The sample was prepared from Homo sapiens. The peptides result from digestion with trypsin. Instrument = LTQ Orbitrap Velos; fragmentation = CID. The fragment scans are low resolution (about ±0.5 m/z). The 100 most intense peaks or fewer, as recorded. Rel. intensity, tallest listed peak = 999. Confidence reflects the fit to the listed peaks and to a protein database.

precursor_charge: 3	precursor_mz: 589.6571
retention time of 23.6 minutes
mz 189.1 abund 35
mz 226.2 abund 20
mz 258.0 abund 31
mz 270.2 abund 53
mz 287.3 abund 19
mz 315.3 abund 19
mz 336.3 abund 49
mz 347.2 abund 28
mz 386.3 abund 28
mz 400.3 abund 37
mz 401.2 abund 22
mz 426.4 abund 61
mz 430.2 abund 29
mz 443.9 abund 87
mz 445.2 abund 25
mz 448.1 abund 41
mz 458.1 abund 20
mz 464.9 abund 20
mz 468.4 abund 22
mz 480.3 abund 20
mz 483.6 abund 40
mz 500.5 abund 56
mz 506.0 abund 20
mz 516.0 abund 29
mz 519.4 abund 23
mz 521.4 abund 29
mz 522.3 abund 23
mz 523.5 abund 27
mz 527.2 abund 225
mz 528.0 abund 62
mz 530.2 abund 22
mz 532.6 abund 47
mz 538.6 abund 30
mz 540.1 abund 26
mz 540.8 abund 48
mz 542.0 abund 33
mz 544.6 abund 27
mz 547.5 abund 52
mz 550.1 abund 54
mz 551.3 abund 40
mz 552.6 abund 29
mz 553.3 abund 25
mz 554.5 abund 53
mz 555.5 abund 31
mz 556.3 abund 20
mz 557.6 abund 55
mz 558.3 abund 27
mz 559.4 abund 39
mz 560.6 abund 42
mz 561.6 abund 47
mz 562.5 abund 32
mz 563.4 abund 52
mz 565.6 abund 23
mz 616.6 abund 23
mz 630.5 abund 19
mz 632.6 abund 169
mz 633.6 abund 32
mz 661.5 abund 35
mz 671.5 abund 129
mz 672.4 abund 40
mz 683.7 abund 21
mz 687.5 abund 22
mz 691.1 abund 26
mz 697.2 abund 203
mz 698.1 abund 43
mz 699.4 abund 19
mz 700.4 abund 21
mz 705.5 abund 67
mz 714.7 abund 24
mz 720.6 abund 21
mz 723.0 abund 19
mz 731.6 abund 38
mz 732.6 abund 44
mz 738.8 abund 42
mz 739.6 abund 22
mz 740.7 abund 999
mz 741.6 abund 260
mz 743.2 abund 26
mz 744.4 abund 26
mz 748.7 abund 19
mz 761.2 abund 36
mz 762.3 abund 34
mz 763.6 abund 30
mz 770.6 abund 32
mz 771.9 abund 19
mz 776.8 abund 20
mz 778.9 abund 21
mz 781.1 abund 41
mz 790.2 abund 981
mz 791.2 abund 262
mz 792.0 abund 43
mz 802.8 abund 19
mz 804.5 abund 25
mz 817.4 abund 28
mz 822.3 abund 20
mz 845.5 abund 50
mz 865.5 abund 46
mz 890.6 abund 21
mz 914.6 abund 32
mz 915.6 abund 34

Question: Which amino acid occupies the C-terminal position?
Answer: That is arginine (R).

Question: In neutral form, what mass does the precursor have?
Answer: 1765.949 Da; that is (m/z − 1.00728) times 3.

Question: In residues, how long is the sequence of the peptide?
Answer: 16 residues.

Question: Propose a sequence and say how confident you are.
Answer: STVSETYLSKPSIAKR
Probability: 0.99

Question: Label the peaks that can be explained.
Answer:
740.7 y13^2
790.2 y14^2
527.2 y14^3
697.2 y12^2 or b13^2
632.6 y11^2
671.5 y6
443.9 y8^2
672.4 y6 iso1
189.1 b2